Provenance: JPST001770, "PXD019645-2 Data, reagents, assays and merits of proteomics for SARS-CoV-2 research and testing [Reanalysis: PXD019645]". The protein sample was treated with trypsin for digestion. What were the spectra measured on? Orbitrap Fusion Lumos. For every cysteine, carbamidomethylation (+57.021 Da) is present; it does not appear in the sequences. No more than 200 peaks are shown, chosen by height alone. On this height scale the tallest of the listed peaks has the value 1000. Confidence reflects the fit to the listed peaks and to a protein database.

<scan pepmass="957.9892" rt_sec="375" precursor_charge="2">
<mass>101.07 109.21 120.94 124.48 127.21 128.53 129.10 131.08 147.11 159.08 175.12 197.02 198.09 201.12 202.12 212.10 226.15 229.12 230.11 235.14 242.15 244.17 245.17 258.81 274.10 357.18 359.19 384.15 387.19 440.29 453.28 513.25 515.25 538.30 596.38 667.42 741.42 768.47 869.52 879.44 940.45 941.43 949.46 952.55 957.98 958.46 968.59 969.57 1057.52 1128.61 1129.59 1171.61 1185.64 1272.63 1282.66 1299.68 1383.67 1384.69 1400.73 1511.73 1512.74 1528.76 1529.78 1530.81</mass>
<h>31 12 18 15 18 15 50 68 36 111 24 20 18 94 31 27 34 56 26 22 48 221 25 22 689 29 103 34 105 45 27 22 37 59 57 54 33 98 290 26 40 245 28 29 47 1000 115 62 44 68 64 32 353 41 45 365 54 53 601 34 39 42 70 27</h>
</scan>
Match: SADLQTNGCVTTARPVPK - 0.99
Modifications: only the fixed ones
Elemental formula: C79H135N25O28S
Calculated monoisotopic mass: 1913.9629 Da
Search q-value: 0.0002
Observed mass: 1913.964 Da
Order not fixed by the main ion series: S1-A2, P15-V16
What each peak is:
  101.07 imm Q
  129.10 y(1)-H2O
  131.08 a(2)
  147.11 y(1)
  159.08 b(2)
  201.12 int VT
  202.12 int QT-CO
  212.10 int QT-H2O
  226.15 y(2)-H2O
  229.12 int DL
  230.11 int QT
  242.15 int LQ
  244.17 y(2)
  245.17 y(2) iso1
  274.10 b(3)
  357.18 int DLQ
  359.19 a(4)
  387.19 b(4)
  440.29 y(4)
  515.25 b(5)
  596.38 y(5)
  667.42 y(6)
  768.47 y(7)
  869.52 y(8)
  957.98 prec²⁺
  968.59 y(9)
  1128.61 y(10)
  1185.64 y(11)
  1282.66 y(12)-NH3
  1299.68 y(12)
  1400.73 y(13)